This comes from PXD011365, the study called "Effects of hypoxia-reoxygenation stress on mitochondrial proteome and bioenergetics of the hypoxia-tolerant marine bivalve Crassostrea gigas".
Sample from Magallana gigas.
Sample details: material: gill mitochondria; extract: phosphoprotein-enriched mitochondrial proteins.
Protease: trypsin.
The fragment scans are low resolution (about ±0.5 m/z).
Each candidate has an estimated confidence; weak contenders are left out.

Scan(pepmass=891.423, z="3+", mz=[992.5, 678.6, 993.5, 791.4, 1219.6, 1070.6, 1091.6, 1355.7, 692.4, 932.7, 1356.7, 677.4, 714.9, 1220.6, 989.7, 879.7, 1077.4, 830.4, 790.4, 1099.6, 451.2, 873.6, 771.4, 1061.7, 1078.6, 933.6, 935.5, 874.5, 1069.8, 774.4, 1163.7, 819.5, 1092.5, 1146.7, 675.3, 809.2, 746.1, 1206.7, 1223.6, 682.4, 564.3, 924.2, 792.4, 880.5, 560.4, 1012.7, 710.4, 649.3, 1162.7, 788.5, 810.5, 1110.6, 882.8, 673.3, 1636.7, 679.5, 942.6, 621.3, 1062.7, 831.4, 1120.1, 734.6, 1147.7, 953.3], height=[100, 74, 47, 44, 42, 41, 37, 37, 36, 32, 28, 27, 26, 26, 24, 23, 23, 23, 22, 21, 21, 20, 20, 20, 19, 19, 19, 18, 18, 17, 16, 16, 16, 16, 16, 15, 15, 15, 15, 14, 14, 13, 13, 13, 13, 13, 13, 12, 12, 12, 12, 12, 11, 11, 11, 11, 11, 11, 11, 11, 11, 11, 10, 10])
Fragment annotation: 677.4 -> y6; 790.4 -> y7 +I; 1077.4 -> y9 +WT; 810.5 -> y14++; 932.7 -> y16++ +PM[Oxidation]; 1012.7 -> y17++ +C[Carbamidomethyl]; 649.3 -> b6; 809.2 -> b7 +C[Carbamidomethyl]; 734.6 -> b13++; 791.4 -> b7-H2O; 1146.7 -> b20-H2O++; 621.3 -> a6; 792.4 -> b7-H2O iso1; 1078.6 -> y9 iso1
Peptide: AEFSVDC[Carbamidomethyl]PM[Oxidation]LTLSQWTINSLTDK
Posterior probability: 90%
Other possibilities: none
Modified residues: carbamidomethylation on C7 and oxidation on M9
Calculated monoisotopic mass: 2671.2510 Da
Bond coverage: 7 of 22
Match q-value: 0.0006
Precursor neutral mass: 2671.247 Da